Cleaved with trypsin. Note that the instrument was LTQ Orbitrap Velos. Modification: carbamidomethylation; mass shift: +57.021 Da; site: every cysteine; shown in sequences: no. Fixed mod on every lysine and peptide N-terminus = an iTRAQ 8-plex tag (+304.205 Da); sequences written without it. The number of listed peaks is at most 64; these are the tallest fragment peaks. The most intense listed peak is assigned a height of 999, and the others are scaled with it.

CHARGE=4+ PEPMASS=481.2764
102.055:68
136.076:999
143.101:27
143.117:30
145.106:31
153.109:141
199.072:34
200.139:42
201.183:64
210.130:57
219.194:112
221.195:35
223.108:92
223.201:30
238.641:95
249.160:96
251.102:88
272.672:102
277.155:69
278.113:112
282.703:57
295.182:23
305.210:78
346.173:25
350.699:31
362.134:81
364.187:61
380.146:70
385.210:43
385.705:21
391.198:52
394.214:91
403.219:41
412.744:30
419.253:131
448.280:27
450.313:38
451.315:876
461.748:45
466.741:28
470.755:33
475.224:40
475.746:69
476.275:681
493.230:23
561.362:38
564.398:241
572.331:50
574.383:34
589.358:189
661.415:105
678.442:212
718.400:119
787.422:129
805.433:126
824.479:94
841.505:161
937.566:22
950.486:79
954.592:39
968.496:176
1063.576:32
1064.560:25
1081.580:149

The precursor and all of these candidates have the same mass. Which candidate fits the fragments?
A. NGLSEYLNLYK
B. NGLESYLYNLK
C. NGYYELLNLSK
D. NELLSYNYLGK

Candidate B.

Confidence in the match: confident
Peak labels: 102.055 (imm(E)), 136.076 (imm(Y)), 223.108 (int(SY-28)), 249.160 (int(YL-28)), 251.102 (int(SY)), 277.155 (int(YL)), 278.113 (int(YN)), 282.703 (y2(2+)), 305.210 (cleaved tag), 346.173 (int(SYL-18)), 362.134 (int(ESY-18)), 364.187 (int(SYL)), 380.146 (int(ESY)), 391.198 (int(LYN)), 412.744 (y4-17(2+)), 419.253 (b1), 448.280 (a2), 451.315 (y1), 476.275 (b2), 493.230 (int(LESY)), 561.362 (a3), 564.398 (y2), 572.331 (b3-17), 589.358 (b3), 661.415 (y3-17), 678.442 (y3), 718.400 (b4), 787.422 (b5-18), 805.433 (b5), 824.479 (y4-17), 841.505 (y4), 937.566 (y5-17), 950.486 (b6-18), 954.592 (y5), 968.496 (b6), 1063.576 (b7-18), 1064.560 (b7-17), 1081.580 (b7)